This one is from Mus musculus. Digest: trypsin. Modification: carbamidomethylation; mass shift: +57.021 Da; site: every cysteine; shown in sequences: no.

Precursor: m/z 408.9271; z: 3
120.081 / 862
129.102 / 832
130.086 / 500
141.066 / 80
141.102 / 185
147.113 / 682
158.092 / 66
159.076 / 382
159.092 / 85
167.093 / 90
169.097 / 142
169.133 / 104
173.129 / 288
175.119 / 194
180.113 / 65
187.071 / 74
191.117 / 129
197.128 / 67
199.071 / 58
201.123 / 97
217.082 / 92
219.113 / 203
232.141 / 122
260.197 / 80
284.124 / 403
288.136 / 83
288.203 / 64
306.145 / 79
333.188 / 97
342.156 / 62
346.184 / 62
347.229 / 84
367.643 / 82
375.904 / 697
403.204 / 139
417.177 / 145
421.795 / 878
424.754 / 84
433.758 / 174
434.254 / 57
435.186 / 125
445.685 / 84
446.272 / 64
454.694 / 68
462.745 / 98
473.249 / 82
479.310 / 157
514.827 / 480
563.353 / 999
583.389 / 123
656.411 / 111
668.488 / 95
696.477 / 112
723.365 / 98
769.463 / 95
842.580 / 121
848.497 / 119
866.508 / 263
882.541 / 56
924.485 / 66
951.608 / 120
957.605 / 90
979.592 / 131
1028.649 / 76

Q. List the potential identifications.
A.
#1 VPADIRILSIK [99%]

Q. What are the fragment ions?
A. y1 = 147.113, y2 = 260.197, y3 = 347.229, y7 = 842.580, y7²⁺ = 421.795, y8 = 957.605, y8²⁺ = 479.310, y9 = 1028.649, y9²⁺ = 514.827, y10²⁺ = 563.353, y10³⁺ = 375.904, b2 = 197.128, y1-H2O = 129.102, y1-NH3 = 130.086, a2 = 169.133, PAD internal = 284.124